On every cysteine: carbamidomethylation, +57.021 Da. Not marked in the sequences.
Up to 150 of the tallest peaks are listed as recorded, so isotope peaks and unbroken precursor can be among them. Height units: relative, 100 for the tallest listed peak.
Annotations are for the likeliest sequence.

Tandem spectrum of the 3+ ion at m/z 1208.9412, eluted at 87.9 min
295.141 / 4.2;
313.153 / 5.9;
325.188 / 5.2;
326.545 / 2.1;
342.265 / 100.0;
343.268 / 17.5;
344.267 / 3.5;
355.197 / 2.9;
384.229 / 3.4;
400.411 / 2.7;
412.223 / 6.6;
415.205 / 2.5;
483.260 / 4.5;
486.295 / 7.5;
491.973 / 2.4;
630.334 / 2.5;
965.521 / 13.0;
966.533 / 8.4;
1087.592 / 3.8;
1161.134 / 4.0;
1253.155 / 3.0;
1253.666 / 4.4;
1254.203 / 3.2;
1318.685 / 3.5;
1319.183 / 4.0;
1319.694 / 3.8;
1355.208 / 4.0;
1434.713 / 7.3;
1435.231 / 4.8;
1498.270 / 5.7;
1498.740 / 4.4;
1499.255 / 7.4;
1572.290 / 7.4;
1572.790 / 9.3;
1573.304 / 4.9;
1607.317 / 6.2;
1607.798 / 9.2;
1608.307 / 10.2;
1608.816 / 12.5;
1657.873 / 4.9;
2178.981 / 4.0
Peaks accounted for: 965.521: y9; 1253.155: y21(2+); 1318.685: y22(2+) +M; 1498.270: y25(2+) +QCA; 1607.317: y27(2+) +AF; 313.153: b3 +SPQ; 412.223: b4 +V; 483.260: b5 +A; 630.334: b6 +F; 295.141: b3-H2O; 384.229: a4; 325.188: int PQV; 1253.666: y21(2+) iso1; 1319.183: y22(2+) iso1; 1319.694: y22(2+) iso2
Best candidate: SPQVAFQCAMWFWNLNVRPVLDQGFGATTRK, 60%; or none of these, 40%

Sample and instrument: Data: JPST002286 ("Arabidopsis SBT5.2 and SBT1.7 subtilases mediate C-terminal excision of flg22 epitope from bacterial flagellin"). The sample: organism: Arabidopsis thaliana; strain: Columbia; material: submerged culture medium; genotype: wild type; medium: B5 liquid medium with 1% sucrose; extract: Lys-C/trypsin digest. Proteolytic enzyme: trypsin. Precursors were fragmented using HCD; instrument: Q Exactive.